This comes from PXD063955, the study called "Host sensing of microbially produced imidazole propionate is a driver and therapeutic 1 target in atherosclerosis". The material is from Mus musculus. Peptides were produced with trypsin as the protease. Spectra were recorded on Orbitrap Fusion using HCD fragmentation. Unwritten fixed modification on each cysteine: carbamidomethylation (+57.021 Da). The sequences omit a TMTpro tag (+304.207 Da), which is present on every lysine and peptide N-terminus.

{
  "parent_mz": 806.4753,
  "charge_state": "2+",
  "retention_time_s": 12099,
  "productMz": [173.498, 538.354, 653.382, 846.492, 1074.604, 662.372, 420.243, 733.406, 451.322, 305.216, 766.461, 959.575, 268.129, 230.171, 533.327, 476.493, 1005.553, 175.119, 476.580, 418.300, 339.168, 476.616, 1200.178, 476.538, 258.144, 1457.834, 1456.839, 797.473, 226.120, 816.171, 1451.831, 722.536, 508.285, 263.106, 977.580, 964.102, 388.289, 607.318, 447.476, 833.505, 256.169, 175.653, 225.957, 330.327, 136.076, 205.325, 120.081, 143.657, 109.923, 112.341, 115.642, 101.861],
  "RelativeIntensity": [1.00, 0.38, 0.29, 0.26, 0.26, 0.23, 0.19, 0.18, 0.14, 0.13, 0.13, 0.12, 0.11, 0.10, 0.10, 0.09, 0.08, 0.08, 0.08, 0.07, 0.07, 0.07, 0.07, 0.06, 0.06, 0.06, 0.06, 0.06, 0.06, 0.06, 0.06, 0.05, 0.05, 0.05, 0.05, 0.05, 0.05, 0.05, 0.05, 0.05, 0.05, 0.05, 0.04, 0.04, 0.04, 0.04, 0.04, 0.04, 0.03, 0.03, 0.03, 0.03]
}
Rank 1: DLEALLN[+0.9840]SK
Est. probability: 0.99
Elemental formula: C59[13C]14H124N12[15N]4O23; Precursor error: -1.0 ppm; Share of listed intensity explained: 44%; From protein: Prelamin-A/C (Lmna, P48678); Position in protein: 136-144; Species: Mus musculus; Precursor neutral mass: 1610.936 Da
Marked peaks:
451.322	y1
538.354	y2
653.382	y3
766.461	y4
420.243	b1
533.327	b2
662.372	b3
733.406	b4
846.492	b5
959.575	b6
1074.604	b7
797.473	prec-H2O^2
305.216	whole tag